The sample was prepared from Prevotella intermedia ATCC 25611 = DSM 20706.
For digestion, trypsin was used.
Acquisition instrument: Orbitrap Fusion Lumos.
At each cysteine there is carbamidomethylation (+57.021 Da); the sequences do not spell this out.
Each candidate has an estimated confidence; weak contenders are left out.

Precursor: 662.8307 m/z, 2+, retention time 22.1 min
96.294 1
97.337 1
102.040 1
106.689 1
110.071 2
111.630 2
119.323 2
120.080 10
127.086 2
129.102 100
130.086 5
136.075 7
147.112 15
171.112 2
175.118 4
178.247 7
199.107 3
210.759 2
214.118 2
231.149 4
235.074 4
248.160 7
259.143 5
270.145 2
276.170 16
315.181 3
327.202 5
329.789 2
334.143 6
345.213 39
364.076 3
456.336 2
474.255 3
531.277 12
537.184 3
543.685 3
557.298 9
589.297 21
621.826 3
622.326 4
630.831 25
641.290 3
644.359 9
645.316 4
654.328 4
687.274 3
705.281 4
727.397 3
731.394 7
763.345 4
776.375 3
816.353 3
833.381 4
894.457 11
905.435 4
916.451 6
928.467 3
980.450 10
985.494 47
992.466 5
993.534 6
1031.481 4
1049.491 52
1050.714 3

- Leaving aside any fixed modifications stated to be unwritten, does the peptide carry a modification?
  Yes, the peptide is modified: oxidation on M6.

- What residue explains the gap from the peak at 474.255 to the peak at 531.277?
  The peaks are 57.022 apart, matching glycine (G) with residue mass 57.021.

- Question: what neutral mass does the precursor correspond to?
  Applying (m/z − 1.00728) × 2 yields 1323.647 Da.

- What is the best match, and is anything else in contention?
  FKGSNM(ox)LGEPTK
Conf.: 99%

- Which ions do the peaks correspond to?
  * 120.080 = imm(F)
* 129.102 = y1-H2O
* 130.086 = y1-NH3
* 147.112 = y1
* 171.112 = internal LG
* 199.107 = internal PT
* 248.160 = y2
* 259.143 = b2-NH3
* 276.170 = b2
* 315.181 = b3-H2O
* 327.202 = y3-H2O
* 345.213 = y3
* 474.255 = y4
* 531.277 = y5
* 557.298 = y11-CH4SO++
* 589.297 = y11++
* 630.831 = precursor-CH4SO++
* 644.359 = y6
* 727.397 = y7-CH4SO
* 776.375 = b7-H2O
* 905.435 = y8
* 916.451 = b9-CH4SO
* 928.467 = y9-CH4SO
* 980.450 = b9
* 985.494 = y10-CH4SO
* 992.466 = y9
* 1031.481 = y10-H2O
* 1049.491 = y10

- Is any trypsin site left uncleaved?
  Uncut after K2; total 1.

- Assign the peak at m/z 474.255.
  m/z 474.255 = y4; the last 4 residues (EPTK), charge 1+.

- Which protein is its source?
  Type IX secretion system protein PorV domain-containing protein (CTI16_01665, A0AAJ3RIH1), residues 115 to 126 (not unique: other genes encoding it, 9).

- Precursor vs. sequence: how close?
  The theoretical m/z is 662.8319, which gives an error of -1.8 ppm.